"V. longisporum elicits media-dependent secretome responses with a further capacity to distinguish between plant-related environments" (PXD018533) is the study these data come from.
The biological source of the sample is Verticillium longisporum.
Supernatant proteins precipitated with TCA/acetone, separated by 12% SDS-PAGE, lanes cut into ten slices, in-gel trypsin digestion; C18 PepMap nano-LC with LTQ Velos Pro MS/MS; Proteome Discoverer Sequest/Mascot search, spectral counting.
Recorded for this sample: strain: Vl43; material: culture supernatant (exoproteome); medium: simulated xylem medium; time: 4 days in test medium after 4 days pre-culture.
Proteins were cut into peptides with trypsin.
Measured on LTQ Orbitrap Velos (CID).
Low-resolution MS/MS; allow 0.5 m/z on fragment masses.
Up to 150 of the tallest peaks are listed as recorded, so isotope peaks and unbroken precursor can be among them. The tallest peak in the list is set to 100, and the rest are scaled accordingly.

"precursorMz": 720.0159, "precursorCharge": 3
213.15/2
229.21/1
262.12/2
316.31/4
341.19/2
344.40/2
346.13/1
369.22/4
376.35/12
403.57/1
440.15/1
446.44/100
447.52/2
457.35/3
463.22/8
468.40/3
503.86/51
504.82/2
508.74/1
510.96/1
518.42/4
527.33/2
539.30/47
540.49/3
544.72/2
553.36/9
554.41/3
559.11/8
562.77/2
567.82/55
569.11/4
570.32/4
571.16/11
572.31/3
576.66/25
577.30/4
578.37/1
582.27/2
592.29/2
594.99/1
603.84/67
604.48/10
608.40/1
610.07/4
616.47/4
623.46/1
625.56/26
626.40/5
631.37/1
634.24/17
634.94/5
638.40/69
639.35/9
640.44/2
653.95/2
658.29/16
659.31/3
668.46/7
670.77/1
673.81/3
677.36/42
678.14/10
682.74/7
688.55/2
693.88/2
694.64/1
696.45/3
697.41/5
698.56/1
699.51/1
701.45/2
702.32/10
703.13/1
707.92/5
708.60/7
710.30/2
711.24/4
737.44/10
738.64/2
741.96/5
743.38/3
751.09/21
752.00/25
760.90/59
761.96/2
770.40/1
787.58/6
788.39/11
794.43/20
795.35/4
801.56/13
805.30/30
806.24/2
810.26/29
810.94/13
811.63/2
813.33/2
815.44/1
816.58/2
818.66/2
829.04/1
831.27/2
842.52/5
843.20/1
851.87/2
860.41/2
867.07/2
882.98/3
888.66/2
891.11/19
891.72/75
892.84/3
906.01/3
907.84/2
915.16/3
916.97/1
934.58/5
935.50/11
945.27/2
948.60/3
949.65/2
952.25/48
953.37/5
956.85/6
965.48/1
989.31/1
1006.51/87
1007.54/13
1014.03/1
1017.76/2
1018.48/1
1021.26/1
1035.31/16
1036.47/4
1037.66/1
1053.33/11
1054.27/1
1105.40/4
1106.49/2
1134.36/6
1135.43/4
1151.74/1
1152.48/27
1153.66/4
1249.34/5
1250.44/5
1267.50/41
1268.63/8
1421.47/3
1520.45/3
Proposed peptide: LDDLNSFFTVDPGVVYNDK
Posterior probability: 99%
Close rivals: n/a
Formula: C98H144N22O33; Calculated mass: 2157.0266 Da; Bonds covered: 13 of 18; Observed mass: 2157.026 Da; Residues whose order the peaks leave open: L1-L4, N17-K19
Interpreted peaks:
* 376.35 = y3
* 539.30 = y4
* 638.40 = y5
* 737.44 = y6
* 794.43 = y7
* 446.44 = y8²⁺
* 503.86 = y9²⁺
* 1105.40 = y10
* 603.84 = y11²⁺
* 677.36 = y12²⁺
* 751.09 = y13²⁺
* 457.35 = b4
* 571.16 = b5
* 658.29 = b6
* 805.30 = b7
* 952.25 = b8
* 1053.33 = b9
* 527.33 = b9²⁺
* 1152.48 = b10
* 576.66 = b10²⁺
* 1267.50 = b11
* 634.24 = b11²⁺
* 760.90 = b14²⁺
* 810.26 = b15²⁺
* 788.39 = b7-NH3
* 935.50 = b8-NH3
* 567.82 = b10-H2O²⁺
* 625.56 = b11-H2O²⁺
* 702.32 = b13-H2O²⁺
* 752.00 = b14-H2O²⁺
* 801.56 = b15-H2O²⁺
* 553.36 = y10²⁺ or b5-H2O
* 891.72 = y8 or b16²⁺
* 1006.51 = y9 or b18²⁺
* 540.49 = y4 M+1
* 572.31 = b5 M+1
* 639.35 = y5 M+1
* 659.31 = b6 M+1
* 738.64 = y6 M+1
* 795.35 = y7 M+1
* 806.24 = b7 M+1
* 953.37 = b8 M+1
* 1054.27 = b9 M+1
* 1106.49 = y10 M+1
* 1153.66 = b10 M+1
* 1268.63 = b11 M+1